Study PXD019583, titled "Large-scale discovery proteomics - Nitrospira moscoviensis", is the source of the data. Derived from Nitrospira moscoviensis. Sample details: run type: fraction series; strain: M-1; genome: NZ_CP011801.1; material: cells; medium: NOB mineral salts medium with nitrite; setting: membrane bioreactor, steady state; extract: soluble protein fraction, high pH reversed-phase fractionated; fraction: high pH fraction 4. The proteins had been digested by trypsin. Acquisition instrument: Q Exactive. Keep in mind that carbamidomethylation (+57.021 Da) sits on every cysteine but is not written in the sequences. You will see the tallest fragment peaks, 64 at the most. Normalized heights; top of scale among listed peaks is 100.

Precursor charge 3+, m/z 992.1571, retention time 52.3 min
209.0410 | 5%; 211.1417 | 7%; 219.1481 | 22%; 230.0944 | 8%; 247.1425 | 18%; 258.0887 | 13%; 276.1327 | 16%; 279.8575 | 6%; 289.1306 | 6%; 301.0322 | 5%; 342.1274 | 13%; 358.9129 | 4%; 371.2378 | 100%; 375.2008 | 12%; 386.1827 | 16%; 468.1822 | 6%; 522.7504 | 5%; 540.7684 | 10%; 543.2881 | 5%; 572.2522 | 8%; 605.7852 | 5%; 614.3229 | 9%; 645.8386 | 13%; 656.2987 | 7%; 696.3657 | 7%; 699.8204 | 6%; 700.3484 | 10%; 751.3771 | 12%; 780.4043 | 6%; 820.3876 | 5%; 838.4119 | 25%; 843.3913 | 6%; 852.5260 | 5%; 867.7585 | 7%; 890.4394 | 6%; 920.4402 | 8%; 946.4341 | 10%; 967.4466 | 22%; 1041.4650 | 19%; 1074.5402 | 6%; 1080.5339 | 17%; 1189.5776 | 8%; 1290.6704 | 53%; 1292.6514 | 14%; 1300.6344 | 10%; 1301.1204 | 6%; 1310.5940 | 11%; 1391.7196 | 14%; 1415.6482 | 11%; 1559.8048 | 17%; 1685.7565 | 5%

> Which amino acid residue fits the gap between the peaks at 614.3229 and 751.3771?
The gap amounts to 137.0542; the matching residue is histidine (H) at residue mass 137.0589.

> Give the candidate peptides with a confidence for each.
VFQPCKADKPEDPATPIIESHAGDPVR
ID confidence: almost certain, 99%
Alternative assignments: nothing close

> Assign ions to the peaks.
211.1417: internal PI, 219.1481: a2+, 230.0944: internal PC-CO, 247.1425: b2+, 258.0887: internal PC, 276.1327: internal FQ, 289.1306: internal CK, 342.1274: internal PED, 371.2378: y3+, 375.2008: b3+, 386.1827: internal PCK, 540.7684: y10++, 543.2881: y5+, 614.3229: y6+, 645.8386: y12++, 696.3657: y13++, 699.8204: b12-NH3++, 751.3771: y7+, 780.4043: y15++, 820.3876: y8-H2O+, 838.4119: y8+, 946.4341: b8+, 967.4466: y9+, 1074.5402: b9+, 1080.5339: y10+, 1290.6704: y12+, 1300.6344: b11+, 1391.7196: y13+, 1415.6482: b12+, 1559.8048: y15+

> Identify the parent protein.
Plastocyanin-like domain-containing protein (NITMOv2_3660, A0A0K2GHG0), residues 1472 to 1498.

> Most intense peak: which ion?
That peak, m/z 371.2378, is y3+: the last 3 residues (PVR), charge 1+.